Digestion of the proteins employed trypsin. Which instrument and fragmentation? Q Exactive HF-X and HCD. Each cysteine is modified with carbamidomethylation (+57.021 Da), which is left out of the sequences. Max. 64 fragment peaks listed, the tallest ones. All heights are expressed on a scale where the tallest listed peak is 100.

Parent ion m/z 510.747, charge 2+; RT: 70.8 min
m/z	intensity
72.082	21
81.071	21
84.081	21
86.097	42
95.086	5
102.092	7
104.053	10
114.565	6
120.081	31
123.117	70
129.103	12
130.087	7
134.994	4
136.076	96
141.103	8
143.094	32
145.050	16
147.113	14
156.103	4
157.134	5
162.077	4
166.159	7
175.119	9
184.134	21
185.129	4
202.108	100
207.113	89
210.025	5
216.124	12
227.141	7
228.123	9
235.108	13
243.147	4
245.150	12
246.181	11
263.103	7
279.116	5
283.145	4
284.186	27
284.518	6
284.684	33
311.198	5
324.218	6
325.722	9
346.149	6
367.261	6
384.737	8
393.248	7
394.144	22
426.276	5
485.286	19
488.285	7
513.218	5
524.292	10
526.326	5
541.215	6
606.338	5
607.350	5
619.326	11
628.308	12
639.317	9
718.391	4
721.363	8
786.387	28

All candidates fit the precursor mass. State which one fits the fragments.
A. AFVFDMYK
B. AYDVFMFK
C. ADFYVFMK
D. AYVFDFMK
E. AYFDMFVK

Candidate E, AYFDMFVK.

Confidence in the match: confident, 99%
Peak labels: 147.11 y1 | 246.18 y2 | 393.25 y3 | 524.29 y4 | 639.32 y5 | 786.39 y6 | 235.11 b2 | 129.10 y1-18 | 130.09 y1-17 | 207.11 a2 | 394.14 internal-FDM | 541.22 internal-FDMF | 72.08 V immonium | 84.08 K-17 immonium | 104.05 M immonium | 120.08 F immonium | 136.08 Y immonium